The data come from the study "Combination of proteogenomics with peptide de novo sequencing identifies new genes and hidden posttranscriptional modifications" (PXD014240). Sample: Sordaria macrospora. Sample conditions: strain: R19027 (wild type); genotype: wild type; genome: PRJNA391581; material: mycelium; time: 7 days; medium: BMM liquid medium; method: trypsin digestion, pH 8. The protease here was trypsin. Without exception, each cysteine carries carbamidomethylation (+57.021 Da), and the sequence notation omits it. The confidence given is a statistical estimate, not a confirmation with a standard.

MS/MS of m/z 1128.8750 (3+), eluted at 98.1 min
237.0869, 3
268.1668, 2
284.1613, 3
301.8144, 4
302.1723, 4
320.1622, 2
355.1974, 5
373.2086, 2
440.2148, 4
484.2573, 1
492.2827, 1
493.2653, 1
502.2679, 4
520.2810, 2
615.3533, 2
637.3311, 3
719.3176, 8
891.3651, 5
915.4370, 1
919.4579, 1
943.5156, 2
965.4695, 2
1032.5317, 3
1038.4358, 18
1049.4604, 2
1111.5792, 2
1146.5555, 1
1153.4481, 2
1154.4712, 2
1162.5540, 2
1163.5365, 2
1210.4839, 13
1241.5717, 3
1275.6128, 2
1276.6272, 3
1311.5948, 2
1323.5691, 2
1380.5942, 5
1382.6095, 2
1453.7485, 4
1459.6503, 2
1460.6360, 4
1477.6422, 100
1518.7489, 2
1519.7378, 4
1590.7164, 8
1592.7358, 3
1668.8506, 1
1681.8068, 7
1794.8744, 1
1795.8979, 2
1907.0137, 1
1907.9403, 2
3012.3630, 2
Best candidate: TVTAFIDQGLDDKNYIIPGLGDFGDRYYSM (confidence 0.99)
Mods: none | Precursor error: +0.3 ppm | Share of listed intensity explained: 82% | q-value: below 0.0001 | Protein match: uracil phosphoribosyltransferase (SMACR_07016, A0A8S8ZFL1) | Residues: 215-244 | Measured neutral mass: 3383.603 Da | Stretches of unproven order: T1-V2, I6-D12, K13-N14, G24-D25, R26-Y28, S29-M30
Peak identities: 237.0869 (y2), 268.1668 (int(IPG)), 284.1613 (b3-H2O), 302.1723 (b3), 320.1622 (int(TAF)), 355.1974 (b4-H2O), 373.2086 (b4), 440.2148 (int(PGLGD)), 492.2827 (a5), 502.2679 (b5-H2O), 520.2810 (b5), 615.3533 (b6-H2O), 719.3176 (y5), 891.3651 (y7), 1038.4358 (y8), 1153.4481 (y9), 1210.4839 (y10), 1276.6272 (b12), 1323.5691 (y11), 1380.5942 (y12), 1459.6503 (y13-H2O), 1460.6360 (y13-NH3), 1477.6422 (y13), 1518.7489 (b14), 1590.7164 (y14), 1592.7358 (y28++), 1681.8068 (b15), 1794.8744 (b16), 1907.9403 (b17), 3012.3630 (y26)